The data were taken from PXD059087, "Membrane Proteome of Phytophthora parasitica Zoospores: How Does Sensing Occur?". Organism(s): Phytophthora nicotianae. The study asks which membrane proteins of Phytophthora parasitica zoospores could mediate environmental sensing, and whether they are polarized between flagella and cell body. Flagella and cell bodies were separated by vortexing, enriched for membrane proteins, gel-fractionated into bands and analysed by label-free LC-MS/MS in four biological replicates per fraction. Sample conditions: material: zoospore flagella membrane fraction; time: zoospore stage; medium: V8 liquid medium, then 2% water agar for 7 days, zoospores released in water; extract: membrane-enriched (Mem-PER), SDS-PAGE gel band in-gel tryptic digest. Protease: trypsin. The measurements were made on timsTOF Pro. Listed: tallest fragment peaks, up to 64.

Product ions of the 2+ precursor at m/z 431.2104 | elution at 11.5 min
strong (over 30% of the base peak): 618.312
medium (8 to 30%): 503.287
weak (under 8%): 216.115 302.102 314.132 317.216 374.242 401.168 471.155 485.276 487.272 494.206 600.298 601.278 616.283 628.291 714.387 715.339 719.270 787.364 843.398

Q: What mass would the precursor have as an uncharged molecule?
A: (m/z − 1.00728) × 2 = 860.406 Da.

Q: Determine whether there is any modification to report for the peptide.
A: Nope.

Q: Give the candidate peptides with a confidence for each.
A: {"GWDEGVAK": "near certain, 99%"}

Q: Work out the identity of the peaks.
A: y6 = 618.312 | y5 = 503.287 | y7-NH3 = 787.364 | y4 = 374.242 | y6-H2O = 600.298 | int. DEGV = 401.168 | y3 = 317.216 | y6-NH3 = 601.278 | y5-H2O = 485.276 | a2 = 216.115

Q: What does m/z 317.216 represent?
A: mz=317.216; ion=y3; description=the last 3 residues (VAK), charge 1+